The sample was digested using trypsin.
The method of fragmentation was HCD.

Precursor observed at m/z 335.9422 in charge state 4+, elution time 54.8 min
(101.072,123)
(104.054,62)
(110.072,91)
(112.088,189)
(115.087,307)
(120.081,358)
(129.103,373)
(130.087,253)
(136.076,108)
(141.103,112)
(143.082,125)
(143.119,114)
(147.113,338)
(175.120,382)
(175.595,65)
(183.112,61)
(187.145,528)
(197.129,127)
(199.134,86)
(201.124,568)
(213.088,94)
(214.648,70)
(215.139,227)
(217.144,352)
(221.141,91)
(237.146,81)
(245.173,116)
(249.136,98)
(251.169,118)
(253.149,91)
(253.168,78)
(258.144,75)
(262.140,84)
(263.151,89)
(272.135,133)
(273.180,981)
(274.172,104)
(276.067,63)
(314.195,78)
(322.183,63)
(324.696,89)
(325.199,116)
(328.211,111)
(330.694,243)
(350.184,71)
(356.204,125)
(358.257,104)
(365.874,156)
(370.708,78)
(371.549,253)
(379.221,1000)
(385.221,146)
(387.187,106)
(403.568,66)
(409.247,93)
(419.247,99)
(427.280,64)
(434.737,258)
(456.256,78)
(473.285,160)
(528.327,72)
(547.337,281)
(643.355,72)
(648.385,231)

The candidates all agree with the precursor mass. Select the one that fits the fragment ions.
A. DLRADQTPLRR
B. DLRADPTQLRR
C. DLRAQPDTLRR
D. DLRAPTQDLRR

Answer C: DLRAQPDTLRR. Totals of matched b and y ions: 5 for A, 5 for B, 9 for C and 5 for D.

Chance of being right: 0.99
Fragment ions:
- y1, 175.120
- y4(2+), 273.180
- y5(2+), 330.694
- y6(2+), 379.221
- y6(3+), 253.149
- y9(3+), 371.549
- y10(3+), 409.247
- b3, 385.221
- b4, 456.256
- y2-NH3, 314.195
- y3-NH3, 427.280
- y4-NH3, 528.327
- y5-NH3, 643.355
- y5-NH3(2+), 322.183
- y6-NH3(2+), 370.708
- y7-NH3(2+), 434.737
- a2, 201.124
- internal RAQ, 356.204
- imm Q, 101.072
- imm R-NH3, 112.088